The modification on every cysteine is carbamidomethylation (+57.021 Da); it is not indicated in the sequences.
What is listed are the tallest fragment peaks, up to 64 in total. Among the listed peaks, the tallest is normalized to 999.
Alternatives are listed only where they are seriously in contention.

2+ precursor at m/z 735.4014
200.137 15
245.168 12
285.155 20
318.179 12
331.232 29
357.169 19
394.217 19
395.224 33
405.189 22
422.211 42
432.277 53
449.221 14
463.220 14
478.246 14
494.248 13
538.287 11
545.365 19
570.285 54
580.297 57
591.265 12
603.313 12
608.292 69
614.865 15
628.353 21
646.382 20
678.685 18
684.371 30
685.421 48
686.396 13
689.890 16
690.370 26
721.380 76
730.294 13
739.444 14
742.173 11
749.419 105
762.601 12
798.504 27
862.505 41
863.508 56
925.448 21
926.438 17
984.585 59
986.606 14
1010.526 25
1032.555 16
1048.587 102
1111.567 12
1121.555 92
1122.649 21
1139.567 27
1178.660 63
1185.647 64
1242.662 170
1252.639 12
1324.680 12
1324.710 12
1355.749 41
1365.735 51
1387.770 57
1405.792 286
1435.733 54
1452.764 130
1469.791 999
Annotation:
- 331.232: y3
- 432.277: y4
- 545.365: y5
- 749.419: y7
- 862.505: y8
- 1048.587: y9
- 1185.647: y10
- 1242.662: y11
- 1355.749: y12
- 285.155: b3
- 422.211: b4
- 608.292: b5
- 721.380: b6
- 925.448: b8
- 463.220: b8²⁺
- 1139.567: b10
- 570.285: b10²⁺
- 1252.639: b11
- 685.421: y7-CH4SO
- 798.504: y8-CH4SO
- 984.585: y9-CH4SO
- 1178.660: y11-CH4SO
- 405.189: b4-NH3
- 591.265: b5-NH3
- 1121.555: b10-H2O
- 200.137: a2
- 394.217: a4
- 580.297: a5
- 1111.567: a10
- 1469.791: precursor
- 494.248: internal LGHW
Candidate peptides:
1. NLGHWLGM(+15.99)ITLAK [high]
Mods: oxidation on M8
Chemical formula: C67H108N18O17S
Intensity explained: 69%
Cleavages seen: 10 of 12
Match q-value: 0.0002
From protein: CCR4-NOT transcription complex subunit 1 (Cnot1, Q6ZQ08)
Taxon: Mus musculus
Residues the ladder does not order: G7-M8, A12-K13

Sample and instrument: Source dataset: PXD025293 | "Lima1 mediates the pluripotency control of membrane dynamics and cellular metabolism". Species sampled: Mus musculus. Experimental condition: treatment: proximity-dependent biotinylation of Lima1 interactors; extract: anti-biotin antibody enrichment of biotinylated peptides. The protein sample was treated with trypsin for digestion. Spectrometer: timsTOF Pro. The software merged each recognised isotope cluster into one peak at charge 1.